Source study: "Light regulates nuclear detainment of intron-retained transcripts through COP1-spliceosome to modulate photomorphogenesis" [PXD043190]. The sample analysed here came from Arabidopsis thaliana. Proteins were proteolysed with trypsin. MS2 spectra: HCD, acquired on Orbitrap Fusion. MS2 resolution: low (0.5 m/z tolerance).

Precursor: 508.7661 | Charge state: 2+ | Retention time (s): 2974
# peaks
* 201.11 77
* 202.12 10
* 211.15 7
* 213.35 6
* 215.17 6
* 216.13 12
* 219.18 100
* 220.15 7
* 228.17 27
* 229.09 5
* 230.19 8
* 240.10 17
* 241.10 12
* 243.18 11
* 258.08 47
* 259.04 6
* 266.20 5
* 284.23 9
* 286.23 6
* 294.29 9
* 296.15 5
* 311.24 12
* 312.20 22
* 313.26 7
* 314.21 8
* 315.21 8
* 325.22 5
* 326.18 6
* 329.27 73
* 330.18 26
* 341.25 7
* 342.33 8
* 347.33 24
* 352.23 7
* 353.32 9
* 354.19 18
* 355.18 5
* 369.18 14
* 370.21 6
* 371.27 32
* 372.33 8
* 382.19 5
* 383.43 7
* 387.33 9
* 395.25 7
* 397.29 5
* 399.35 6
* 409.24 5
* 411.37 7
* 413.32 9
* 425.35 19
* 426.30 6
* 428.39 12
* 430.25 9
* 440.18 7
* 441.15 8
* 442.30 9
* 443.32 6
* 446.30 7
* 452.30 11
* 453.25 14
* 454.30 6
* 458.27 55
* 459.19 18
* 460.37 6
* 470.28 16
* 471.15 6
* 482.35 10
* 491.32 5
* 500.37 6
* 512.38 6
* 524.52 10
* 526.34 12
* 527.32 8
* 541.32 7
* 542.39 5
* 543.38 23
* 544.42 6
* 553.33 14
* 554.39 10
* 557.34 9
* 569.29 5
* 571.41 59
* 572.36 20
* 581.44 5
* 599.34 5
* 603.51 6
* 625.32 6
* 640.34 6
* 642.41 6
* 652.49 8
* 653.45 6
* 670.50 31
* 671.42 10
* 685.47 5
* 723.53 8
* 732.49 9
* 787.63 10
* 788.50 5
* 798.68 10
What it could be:
1) AEQELVQSL - 99%
Mods: none | Formula: C43H73N11O17 | Matched intensity: 40% | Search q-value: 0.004 | Measured neutral mass: 1015.518 Da | Specificity: one end was not made by the enzyme
Interpreted peaks: b2 at 201.11; y2 at 219.18; b3-H2O at 311.24; b3-NH3 at 312.20; b3 at 329.27; y3 at 347.33; y4-H2O at 428.39; y4 at 446.30; b4 at 458.27; b4 M+1 at 459.19; b5-H2O at 553.33; b5 at 571.41; b5 M+1 at 572.36; b6-H2O at 652.49; b6 at 670.50